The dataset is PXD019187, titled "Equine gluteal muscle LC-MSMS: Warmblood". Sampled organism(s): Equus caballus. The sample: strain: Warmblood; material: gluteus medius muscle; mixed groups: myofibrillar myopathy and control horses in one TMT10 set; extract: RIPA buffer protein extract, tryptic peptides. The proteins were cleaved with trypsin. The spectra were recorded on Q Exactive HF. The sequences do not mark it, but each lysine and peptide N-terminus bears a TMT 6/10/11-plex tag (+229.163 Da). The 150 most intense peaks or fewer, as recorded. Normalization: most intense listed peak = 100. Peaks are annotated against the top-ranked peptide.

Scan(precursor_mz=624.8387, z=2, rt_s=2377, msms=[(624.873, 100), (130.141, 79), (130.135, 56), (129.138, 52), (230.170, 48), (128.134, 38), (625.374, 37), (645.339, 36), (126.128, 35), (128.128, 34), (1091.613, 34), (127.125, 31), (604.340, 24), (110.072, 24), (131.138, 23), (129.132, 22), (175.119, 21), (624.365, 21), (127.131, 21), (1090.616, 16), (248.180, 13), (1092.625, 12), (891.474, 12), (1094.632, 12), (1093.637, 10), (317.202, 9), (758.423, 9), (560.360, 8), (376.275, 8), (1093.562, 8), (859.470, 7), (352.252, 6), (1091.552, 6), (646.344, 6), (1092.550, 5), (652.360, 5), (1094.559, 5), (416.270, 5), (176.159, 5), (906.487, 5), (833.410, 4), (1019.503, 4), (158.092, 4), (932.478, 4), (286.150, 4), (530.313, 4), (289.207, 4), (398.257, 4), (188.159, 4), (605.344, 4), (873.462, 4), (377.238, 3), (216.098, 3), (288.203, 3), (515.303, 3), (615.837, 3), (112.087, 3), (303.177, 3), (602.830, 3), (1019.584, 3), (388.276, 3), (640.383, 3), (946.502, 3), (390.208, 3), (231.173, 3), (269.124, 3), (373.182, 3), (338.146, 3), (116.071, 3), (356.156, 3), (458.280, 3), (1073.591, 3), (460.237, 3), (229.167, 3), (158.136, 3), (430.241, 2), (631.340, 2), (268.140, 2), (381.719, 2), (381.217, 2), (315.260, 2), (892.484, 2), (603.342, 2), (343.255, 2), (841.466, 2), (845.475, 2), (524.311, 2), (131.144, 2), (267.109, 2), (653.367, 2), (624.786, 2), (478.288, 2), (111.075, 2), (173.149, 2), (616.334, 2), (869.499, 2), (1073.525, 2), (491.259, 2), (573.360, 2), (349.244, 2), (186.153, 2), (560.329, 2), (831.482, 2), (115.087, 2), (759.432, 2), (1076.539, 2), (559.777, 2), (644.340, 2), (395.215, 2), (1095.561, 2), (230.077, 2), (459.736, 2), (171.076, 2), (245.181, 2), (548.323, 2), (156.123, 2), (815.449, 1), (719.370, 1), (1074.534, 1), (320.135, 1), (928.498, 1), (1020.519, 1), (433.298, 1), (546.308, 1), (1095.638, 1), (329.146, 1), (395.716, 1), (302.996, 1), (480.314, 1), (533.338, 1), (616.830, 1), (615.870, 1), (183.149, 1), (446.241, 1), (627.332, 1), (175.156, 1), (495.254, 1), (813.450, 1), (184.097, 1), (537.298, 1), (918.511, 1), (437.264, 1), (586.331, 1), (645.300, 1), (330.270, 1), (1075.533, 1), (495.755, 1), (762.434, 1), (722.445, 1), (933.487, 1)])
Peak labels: {"175.12": "y1+", "303.18": "y2+", "390.21": "y3+", "491.26": "y4+", "604.34": "y5+", "719.37": "y6+", "833.41": "y7+", "932.48": "y8+", "317.20": "b1+", "416.27": "b2+", "530.31": "b3+", "645.34": "b4+", "758.42": "b5+", "859.47": "b6+", "946.50": "b7+", "158.09": "y1-NH3+", "286.15": "y2-NH3+", "373.18": "y3-NH3+", "586.33": "y5-H2O+", "398.26": "b2-H2O+", "627.33": "b4-H2O+", "841.47": "b6-H2O+", "928.50": "b7-H2O+", "289.21": "a1+", "388.28": "a2+", "918.51": "a7+", "615.84": "precursor-H2O++", "329.15": "VND internal", "112.09": "imm. R-NH3", "230.17": "intact tag", "126.13": "tag reporter", "127.13": "tag reporter", "127.13": "tag reporter", "128.13": "tag reporter", "128.13": "tag reporter", "129.13": "tag reporter", "129.14": "tag reporter", "130.14": "tag reporter", "130.14": "tag reporter", "131.14": "tag reporter", "131.14": "tag reporter", "231.17": "intact tag isotope", "605.34": "y5+ isotope", "616.33": "precursor-H2O++ isotope", "616.83": "precursor-H2O++ 2nd isotope", "646.34": "b4+ isotope", "759.43": "b5+ isotope", "933.49": "y8+ isotope"}
Suggested sequence: SVNDLTSQR (prob. 99%)
Modifications: only the fixed ones
Calculated mass: 1247.6673 Da
Precursor mass error: -3.5 ppm
Intensity explained: 55%
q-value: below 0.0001
From protein: Myosin-7 (MYH7, Q8MJU9)
Protein positions: 1269-1277
Neutral mass: 1247.663 Da
Order not fixed by the main ion series: none